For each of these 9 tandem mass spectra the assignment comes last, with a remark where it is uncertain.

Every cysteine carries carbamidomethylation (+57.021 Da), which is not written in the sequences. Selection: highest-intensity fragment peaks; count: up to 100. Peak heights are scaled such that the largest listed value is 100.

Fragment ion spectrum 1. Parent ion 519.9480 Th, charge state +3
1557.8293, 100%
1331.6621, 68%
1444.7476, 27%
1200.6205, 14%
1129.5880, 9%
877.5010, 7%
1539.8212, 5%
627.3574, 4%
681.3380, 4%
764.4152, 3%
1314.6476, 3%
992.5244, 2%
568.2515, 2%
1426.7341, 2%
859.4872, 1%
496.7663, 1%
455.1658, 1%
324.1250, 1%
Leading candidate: ILMAHDIHTK(+86.04)HR [probable]
Annotation:
496.77 y7²⁺
627.36 y4
681.34 b6
764.42 y5
859.49 y6-H2O
877.50 y6
992.52 y7
1129.59 y8
1200.62 y9
1331.66 y10
1426.73 y11-H2O
1444.75 y11
1557.83 parent

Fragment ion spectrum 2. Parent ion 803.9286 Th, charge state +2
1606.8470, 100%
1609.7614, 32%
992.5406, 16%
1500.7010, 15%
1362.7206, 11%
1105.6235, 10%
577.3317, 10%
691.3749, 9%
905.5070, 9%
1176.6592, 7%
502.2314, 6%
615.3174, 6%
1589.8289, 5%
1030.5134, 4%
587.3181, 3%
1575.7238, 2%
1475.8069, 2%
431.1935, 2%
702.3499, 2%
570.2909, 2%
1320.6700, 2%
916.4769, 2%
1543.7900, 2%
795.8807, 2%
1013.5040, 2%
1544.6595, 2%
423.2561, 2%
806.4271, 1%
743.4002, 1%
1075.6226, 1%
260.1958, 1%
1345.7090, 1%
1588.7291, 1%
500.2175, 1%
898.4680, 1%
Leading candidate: MLGEALSK(+86.04)NPGYIK [probable]
Annotation:
260.20 y2
423.26 y3
431.19 b4
502.23 b5
577.33 y5
587.32 a6
615.32 b6
691.37 y6
702.35 b7
898.47 b8-H2O
905.51 y7
916.48 b8
992.54 y8
1030.51 b9
1105.62 y9
1176.66 y10
1362.72 y12
1475.81 y13
1606.85 parent

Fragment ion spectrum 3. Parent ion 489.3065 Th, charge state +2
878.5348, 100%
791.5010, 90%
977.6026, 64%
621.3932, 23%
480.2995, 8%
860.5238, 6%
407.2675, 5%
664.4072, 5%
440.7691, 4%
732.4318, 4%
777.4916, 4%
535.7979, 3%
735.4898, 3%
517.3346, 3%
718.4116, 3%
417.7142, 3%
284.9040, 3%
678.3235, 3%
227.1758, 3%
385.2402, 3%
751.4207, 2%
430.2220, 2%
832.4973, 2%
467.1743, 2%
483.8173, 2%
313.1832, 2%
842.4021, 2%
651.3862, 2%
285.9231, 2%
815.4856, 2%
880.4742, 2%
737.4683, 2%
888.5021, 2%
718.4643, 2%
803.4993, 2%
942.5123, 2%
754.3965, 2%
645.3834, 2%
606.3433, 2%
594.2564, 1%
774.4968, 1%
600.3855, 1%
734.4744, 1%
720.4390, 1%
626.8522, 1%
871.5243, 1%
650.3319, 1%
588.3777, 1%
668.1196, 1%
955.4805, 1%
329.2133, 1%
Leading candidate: VSGIK(+86.04)FLK [probable]
Annotation:
407.27 y3
480.30 parent-H2O²⁺
588.38 int IK(+86.04)FL
621.39 y4
718.41 b6
734.47 y5
791.50 y6
860.52 y7-H2O
878.53 y7
977.60 parent

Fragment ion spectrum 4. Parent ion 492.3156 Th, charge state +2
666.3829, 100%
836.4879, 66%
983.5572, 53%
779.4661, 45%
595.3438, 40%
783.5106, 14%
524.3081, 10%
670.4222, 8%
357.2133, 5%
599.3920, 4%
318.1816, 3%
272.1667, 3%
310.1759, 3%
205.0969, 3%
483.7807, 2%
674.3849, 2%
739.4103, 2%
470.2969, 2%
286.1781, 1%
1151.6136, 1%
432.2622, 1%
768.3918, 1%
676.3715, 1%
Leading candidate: VTIAK(+86.04)IPR [outside chance]
Annotation:
272.17 y2
599.39 y4
670.42 y5
783.51 y6

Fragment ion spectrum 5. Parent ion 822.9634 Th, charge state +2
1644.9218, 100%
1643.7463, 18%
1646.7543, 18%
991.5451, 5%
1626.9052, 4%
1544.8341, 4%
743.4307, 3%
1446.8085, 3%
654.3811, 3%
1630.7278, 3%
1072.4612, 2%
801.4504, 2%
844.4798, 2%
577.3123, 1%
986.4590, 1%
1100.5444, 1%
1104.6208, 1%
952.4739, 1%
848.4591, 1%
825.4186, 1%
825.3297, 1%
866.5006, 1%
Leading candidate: TPQK(+86.04)IFTPSAEIVK [outside chance]
Annotation:
654.38 b5
743.43 y7
801.45 b6
844.48 y8
991.55 y9
1104.62 y10
1446.81 y12
1644.92 parent

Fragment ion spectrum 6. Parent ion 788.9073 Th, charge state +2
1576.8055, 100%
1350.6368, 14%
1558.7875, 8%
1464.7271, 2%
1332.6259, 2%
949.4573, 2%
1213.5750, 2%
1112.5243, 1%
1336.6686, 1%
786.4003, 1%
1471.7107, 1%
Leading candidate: ILHTYYK(+86.04)FDYK [favoured] / ILHTYYKFDYK(+86.04) [outside chance]
The peaks do not settle the modification site.
Annotation (best match):
786.40 y5
949.46 y6
1112.52 y7
1213.58 y8
1332.63 y9-H2O
1350.64 y9
1576.81 parent

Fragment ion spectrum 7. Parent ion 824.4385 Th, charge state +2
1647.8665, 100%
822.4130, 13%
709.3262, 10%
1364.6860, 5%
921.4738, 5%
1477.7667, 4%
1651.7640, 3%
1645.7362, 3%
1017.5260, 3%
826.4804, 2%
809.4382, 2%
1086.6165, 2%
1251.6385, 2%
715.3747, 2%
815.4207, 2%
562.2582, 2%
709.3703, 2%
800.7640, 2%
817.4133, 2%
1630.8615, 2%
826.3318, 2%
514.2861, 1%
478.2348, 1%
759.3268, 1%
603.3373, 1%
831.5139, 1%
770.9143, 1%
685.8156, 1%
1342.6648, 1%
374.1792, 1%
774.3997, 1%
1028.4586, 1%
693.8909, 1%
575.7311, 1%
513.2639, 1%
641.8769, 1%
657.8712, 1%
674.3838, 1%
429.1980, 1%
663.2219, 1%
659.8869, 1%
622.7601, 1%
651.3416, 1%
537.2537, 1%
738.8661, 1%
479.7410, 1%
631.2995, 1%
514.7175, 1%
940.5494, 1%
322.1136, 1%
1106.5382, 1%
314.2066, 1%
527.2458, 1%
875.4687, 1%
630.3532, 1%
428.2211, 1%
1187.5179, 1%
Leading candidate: LGLNDK(+86.04)VLFDNTGR [probable]
Annotation:
513.26 b5
562.26 y5
709.33 y6
809.44 b7-NH3
815.42 parent-H2O²⁺
822.41 y7
826.48 b7
921.47 y8
1086.62 b9
1364.69 y11
1477.77 y12
1647.87 parent

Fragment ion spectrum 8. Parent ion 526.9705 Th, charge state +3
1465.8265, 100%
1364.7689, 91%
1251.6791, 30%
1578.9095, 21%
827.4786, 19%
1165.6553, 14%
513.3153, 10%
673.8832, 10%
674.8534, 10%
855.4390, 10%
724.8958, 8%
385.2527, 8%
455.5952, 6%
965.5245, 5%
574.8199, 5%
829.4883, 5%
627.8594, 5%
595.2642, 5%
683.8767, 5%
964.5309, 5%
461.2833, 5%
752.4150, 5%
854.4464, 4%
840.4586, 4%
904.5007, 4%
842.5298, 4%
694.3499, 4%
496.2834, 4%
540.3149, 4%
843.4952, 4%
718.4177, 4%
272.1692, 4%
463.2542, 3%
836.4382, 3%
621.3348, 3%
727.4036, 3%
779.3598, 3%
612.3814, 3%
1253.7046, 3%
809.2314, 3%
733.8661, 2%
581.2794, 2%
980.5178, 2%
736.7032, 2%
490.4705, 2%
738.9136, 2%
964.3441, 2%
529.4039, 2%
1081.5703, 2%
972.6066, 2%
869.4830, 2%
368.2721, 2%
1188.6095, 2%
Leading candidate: ITLSK(+72.02)HQSVQLPR [favoured]
Annotation:
272.17 y2
385.25 y3
455.60 y11³⁺
496.28 y4-NH3
513.32 y4
612.38 y5
673.88 y11-H2O²⁺
724.90 y12-NH3²⁺
827.48 y7
964.53 y8
1251.68 y10
1364.77 y11
1465.83 y12

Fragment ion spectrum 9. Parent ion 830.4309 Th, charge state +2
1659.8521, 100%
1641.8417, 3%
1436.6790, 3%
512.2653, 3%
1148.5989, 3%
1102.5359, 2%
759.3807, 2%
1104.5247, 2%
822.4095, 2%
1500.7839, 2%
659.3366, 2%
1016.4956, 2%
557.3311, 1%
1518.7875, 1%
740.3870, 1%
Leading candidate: AASLK(+86.04)SNYNLPMHK [uncertain]
Annotation:
512.27 y4
557.33 b5
659.34 y10²⁺
740.39 b7-H2O
1016.50 y8
1148.60 b10
1659.85 parent

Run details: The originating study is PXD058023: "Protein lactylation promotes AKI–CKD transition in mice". The sample originates from Mus musculus. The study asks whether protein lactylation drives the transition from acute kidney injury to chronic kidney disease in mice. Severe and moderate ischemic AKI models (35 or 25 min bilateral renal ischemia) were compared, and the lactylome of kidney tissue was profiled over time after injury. Proteins were cut into peptides with trypsin. Instrument used: timsTOF Pro. Charge deconvolution was applied to those fragments whose charge was readable.